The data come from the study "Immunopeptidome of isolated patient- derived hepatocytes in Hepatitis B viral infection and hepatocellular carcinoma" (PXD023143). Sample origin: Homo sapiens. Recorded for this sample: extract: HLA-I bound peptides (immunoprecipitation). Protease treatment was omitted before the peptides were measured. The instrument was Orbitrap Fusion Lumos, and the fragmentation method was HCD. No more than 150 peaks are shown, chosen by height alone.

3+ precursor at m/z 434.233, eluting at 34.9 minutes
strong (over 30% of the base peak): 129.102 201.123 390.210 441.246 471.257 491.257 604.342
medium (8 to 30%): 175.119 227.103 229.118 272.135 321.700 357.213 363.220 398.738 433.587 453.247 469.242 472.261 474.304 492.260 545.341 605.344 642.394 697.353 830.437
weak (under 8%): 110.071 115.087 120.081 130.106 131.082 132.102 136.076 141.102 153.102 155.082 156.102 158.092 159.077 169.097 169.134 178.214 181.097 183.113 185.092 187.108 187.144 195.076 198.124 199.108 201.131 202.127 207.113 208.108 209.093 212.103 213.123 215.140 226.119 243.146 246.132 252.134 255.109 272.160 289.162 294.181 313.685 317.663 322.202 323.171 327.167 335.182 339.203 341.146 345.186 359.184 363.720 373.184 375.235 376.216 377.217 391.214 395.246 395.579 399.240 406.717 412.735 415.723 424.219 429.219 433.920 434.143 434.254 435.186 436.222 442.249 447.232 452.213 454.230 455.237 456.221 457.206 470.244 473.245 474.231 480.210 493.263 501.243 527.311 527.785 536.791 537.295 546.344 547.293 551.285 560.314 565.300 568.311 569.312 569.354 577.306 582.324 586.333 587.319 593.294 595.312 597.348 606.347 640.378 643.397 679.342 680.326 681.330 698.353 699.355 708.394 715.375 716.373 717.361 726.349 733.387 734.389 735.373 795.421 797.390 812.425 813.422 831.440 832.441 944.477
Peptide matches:
* DIKNPEITTNR [very strong, 99%]
Mods: none
Formula: C54H93N17O20
Calculated mass: 1299.6783 Da
Share of listed intensity explained: 62%
Bonds covered: 9 of 10
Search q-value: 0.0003
Protein: Actin nucleation-promoting factor WASL (WASL, O00401)
Protein's organism: Homo sapiens
Order not shown by the fragments: D1-I2
Identified fragments: 491.257 [y4], 604.342 [y5], 201.123 [a2], 471.257 [b4], 390.210 [y3], 492.260 [y4 13C], 605.344 [y5 13C], 697.353 [b6], 830.437 [y7], 469.242 [int(KNPE)], 175.119 [y1], 229.118 [b2], 227.103 [int(PE)], 472.261 [b4 13C], 357.213 [b3], 272.135 [y2-NH3], 453.247 [b4-H2O], 289.162 [y2], 831.440 [y7 13C], 698.353 [b6 13C], 202.127 [a2 13C], 715.375 [y6-H2O], 568.311 [b5], 243.146 [int(KN)], 680.326 [b6-NH3], 415.723 [y7 2+], 733.387 [y6], 199.108 [int(PE-CO)], 586.333 [y5-H2O], 391.214 [y3 13C], 212.103 [int(NP)], 341.146 [int(NPE)], 474.231 [y4-NH3], 944.477 [y8], 373.184 [y3-NH3], 551.285 [b5-NH3], 470.244 [int(KNPE) 13C], 536.791 [y9 2+], 187.144 [int(IT-CO)], 473.245 [y4-H2O], 209.093 [int(PE-H2O)], 699.355 [b6 13C2], 339.203 [b3-H2O], 454.230 [b4-NH3], 812.425 [y7-H2O], 406.717 [y7-H2O 2+], 716.373 [y6-H2O 13C], 537.295 [y9 2+ 13C], 679.342 [b6-H2O], 587.319 [y5-NH3], 606.347 [y5 13C2], 681.330 [b6-NH3 13C], 569.312 [b5 13C], 215.140 [int(IT)], 158.092 [y1-NH3], 246.132 [y4 2+], 813.422 [y7-H2O 13C], 527.785 [y9-H2O 2+], 832.441 [y7 13C2], 734.389 [y6 13C], 493.263 [y4 13C2]